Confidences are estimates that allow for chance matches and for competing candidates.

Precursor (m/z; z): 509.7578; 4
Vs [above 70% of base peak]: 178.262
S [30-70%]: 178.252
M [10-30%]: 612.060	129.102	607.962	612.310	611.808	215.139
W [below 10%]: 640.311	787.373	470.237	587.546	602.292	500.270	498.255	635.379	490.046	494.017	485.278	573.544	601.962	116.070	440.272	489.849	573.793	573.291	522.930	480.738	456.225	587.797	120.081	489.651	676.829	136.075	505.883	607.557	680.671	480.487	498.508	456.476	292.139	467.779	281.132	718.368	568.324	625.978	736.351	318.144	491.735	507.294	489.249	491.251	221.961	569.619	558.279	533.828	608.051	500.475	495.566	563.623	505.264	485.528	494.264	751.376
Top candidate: SPREPGYKAEGKYKDDPV, probability 90%
Modified residues: none | Formula: C90H138N24O30 | Calculated mass: 2035.0011 Da | Cleavages seen: 8 of 17 | From protein: Thyroid hormone receptor-associated protein 3 (THRAP3, Q9Y2W1) | Observed mass: 2035.002 Da
Annotation:
imm. Y	136.075
y2	215.139
b4	470.237
y14(3+)	522.930
b10(2+)	558.279
b15(3+)	569.619
y5	573.291
b16(3+)	607.962
b17(3+)	640.311
y6	736.351
b7	787.373

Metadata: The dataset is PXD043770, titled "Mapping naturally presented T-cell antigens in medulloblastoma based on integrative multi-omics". Species sampled: Homo sapiens. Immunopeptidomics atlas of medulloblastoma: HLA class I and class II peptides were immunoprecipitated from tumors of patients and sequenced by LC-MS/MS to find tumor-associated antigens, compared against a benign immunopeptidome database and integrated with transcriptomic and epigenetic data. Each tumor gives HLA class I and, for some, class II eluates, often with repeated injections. Conditions of this sample: material: brain tumor tissue; clinical group: medulloblastoma; extract: HLA class II immunoprecipitation (Tü39 and L243). Protease: none. Mass spectrometer: Orbitrap Fusion Lumos. Fragmentation method: HCD.